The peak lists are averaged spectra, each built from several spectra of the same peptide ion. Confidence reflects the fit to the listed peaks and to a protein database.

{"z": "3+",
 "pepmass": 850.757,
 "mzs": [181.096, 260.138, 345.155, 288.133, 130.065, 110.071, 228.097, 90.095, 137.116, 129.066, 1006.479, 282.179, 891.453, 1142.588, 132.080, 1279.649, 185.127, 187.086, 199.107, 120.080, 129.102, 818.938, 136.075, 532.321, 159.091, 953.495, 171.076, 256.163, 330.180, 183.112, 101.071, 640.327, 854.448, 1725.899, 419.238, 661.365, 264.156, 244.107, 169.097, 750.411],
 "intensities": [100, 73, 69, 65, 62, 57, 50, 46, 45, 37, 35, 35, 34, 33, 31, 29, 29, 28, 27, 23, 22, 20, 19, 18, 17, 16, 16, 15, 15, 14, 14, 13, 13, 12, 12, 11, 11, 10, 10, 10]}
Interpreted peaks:
b2: 288.133
b3: 345.155
b8-H2O: 854.448
a2: 260.138
imm H: 110.071
imm F: 120.080
imm W: 159.091
Candidate peptides: {"TWGVPMSLFVHK(+57.02)DTEELH(+57.02)PR(+57.02)": "doubtful, 5%", "TWGVPMSLFVH(+57.02)K(+57.02)DTEELHPR(+57.02)": "doubtful, 5%", "TWGVPM(+57.02)SLFVHK(+57.02)DTEELHPR(+57.02)": "doubtful, 5%", "TWGVPMSLFVH(+57.02)KDTEELH(+57.02)PR(+57.02)": "doubtful, 5%"}
Localization is not certain.

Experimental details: Source organism: Escherichia coli. Peptides were fragmented with HCD.